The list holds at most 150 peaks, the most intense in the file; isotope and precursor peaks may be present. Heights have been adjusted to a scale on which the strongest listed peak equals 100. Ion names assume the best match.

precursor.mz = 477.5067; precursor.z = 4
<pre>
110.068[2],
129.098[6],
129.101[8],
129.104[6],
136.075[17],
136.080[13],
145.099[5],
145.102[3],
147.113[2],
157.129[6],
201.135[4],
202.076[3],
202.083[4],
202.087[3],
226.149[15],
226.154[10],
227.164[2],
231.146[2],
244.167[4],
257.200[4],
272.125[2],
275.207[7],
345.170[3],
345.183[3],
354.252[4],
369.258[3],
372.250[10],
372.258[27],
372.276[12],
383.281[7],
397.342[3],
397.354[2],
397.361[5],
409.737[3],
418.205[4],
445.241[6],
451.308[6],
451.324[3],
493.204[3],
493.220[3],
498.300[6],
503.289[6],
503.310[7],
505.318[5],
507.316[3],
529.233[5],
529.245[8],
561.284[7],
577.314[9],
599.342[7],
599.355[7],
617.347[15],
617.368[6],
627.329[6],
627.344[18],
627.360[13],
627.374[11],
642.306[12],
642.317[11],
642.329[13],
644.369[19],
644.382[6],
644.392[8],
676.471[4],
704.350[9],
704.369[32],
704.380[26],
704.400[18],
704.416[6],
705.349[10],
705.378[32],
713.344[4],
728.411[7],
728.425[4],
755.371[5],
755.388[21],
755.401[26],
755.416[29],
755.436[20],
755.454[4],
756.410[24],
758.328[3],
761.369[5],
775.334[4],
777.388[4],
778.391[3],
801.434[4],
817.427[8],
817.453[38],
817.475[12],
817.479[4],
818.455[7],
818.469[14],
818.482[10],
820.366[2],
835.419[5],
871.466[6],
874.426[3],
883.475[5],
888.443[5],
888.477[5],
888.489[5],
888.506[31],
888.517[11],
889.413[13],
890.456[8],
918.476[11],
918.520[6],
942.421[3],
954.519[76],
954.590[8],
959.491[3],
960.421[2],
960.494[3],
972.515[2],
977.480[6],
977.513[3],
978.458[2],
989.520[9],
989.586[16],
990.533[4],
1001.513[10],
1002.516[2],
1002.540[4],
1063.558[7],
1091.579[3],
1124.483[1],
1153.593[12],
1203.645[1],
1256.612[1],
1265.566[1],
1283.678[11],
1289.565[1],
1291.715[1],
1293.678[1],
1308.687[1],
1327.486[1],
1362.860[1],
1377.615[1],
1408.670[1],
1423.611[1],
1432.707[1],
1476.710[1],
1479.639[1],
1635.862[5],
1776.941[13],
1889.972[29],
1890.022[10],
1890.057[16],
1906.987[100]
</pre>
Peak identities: [(147.113, "y1"), (275.207, "y2"), (372.258, "y3"), (503.310, "y4"), (617.347, "y5"), (704.380, "y6"), (817.453, "y7"), (888.489, "y8"), (705.349, "y12 2+"), (383.281, "b3"), (498.300, "b4"), (627.344, "b5"), (755.401, "b6"), (918.476, "b7"), (1203.645, "b10"), (129.101, "y1-H2O"), (871.466, "y8-NH3"), (972.515, "y9-NH3"), (888.443, "y15-H2O 2+"), (1001.513, "b8-H2O"), (1906.987, "prec"), (529.233, "int(RDEQ)"), (136.075, "imm. Y"), (818.455, "y7 isotope"), (1002.516, "b8-H2O isotope")]
Matches:
1) IIRDEQYTALSNMPKK (99%)
Modifications: none; Chemical formula: C83H139N23O26S; Precursor error: -0.3 ppm; Matched intensity: 28%; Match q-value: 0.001; Source protein: Leucyl-cystinyl aminopeptidase (LNPEP, Q9UIQ6); Position in protein: 319-334; Residues whose order the peaks leave open: I1-R3

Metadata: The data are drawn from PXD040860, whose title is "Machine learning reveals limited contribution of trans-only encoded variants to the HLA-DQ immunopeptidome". In terms of species, the sample is from Homo sapiens. Experimental condition: run type: fraction series; strain: IHW09052; material: HLA-homozygous B lymphoblastoid cells; medium: RPMI with 15% fetal bovine serum and sodium pyruvate; extract: HLA-DQ-bound peptides (SPVL3 antibody affinity eluate); fraction: RP-HPLC fraction 19. No protease digestion was performed before the peptides were measured. Analysis was carried out on TripleTOF 5600.